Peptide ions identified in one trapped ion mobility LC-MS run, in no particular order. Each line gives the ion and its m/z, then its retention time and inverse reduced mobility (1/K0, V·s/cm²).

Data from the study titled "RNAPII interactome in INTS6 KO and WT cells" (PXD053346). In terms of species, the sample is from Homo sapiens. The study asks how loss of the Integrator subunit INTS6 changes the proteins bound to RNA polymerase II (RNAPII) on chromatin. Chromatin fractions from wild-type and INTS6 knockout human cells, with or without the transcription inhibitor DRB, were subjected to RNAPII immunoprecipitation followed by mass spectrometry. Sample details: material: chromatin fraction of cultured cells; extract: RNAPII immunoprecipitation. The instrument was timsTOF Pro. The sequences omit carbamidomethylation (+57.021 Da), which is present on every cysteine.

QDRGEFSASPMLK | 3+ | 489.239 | 18.2 min | 0.806
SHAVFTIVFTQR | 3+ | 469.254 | 28.6 min | 0.769
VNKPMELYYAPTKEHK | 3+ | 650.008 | 14.3 min | 0.899
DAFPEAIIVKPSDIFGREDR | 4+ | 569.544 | 35.6 min | 0.860
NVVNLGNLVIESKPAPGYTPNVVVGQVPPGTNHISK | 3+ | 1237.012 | 32.5 min | 1.230
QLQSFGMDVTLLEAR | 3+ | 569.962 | 37.2 min | 0.860
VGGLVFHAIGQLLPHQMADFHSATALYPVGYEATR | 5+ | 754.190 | 41.5 min | 0.980
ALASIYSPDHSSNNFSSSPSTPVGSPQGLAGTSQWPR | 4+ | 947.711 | 30.0 min | 1.048
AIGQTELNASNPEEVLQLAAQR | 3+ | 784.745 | 35.8 min | 0.993
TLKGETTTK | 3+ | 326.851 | 3.7 min | 0.687
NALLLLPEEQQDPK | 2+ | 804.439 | 30.5 min | 1.071
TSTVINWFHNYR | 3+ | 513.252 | 28.6 min | 0.792
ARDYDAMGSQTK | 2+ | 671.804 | 8.1 min | 0.925
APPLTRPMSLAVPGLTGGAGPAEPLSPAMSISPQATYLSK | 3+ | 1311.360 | 40.5 min | 1.172
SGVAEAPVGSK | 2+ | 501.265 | 9.6 min | 0.781
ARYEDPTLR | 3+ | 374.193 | 11.0 min | 0.704
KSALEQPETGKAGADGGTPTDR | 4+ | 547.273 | 9.2 min | 0.822
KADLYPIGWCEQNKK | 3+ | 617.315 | 19.5 min | 0.892
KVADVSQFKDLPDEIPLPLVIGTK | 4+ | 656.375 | 39.9 min | 0.934
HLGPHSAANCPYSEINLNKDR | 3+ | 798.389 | 15.2 min | 0.973
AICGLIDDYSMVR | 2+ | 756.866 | 31.9 min | 1.021